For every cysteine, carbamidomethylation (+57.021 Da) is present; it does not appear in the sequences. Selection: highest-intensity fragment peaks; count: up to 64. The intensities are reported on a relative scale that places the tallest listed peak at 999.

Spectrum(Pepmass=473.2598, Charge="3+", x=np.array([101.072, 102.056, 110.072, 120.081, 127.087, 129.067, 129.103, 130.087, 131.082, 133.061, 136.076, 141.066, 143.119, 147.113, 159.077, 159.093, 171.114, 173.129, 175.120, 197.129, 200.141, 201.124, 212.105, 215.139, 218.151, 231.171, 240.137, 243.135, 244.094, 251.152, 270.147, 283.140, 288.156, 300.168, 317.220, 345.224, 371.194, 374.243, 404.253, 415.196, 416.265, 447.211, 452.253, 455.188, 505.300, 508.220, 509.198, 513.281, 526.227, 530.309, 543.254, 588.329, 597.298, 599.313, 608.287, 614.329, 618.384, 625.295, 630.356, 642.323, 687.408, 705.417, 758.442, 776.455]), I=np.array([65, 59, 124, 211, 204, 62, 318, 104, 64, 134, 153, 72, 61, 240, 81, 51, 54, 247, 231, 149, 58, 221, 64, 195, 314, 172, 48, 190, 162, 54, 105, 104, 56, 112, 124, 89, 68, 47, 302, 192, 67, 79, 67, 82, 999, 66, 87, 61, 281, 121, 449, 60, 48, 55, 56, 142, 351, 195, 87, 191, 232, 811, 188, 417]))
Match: DQK(carb)GAVASLTSVAK
Chance of being right: 0.90
Mods: carbamylation on K3 | Precursor error: +0.2 ppm | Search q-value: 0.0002 | Neutral mass: 1416.758 Da | Order not shown by the fragments: D1-Q2, G4-A5
Identified fragments:
  101.072 Imm-Q
  129.067 int. GA
  129.103 y1-H2O
  130.087 y1-NH3
  131.082 int. AS-CO
  141.066 int. AS-H2O
  143.119 int. AV-CO
  147.113 y1
  159.077 int. AS
  171.114 int. AV
  197.129 int. LT-H2O
  200.141 y2-H2O
  201.124 y2-NH3
  215.139 int. LT
  218.151 y2
  244.094 b2
  270.147 int. TSV-H2O
  288.156 int. TSV
  300.168 int. QK(carb)
  317.220 y3
  404.253 y4
  415.196 b3
  455.188 b4-NH3
  505.300 y5
  526.227 b5-NH3
  543.254 b5
  614.329 a6
  618.384 y6
  625.295 b6-NH3
  642.323 b6
  687.408 y7-H2O
  705.417 y7
  758.442 y8-H2O
  776.455 y8

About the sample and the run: The analysed material came from Enterobacter cloacae. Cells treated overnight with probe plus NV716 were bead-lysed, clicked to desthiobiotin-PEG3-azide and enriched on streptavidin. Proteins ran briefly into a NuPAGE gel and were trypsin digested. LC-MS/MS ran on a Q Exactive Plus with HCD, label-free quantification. Sample conditions: strain: ATCC 23355; material: cell lysate; extract: streptavidin enrichment of click-labelled proteins. Digest: trypsin. Data were collected on Q Exactive Plus. Peaks come from MaxQuant's processed lists, in which most multiply charged fragments are given as 1+.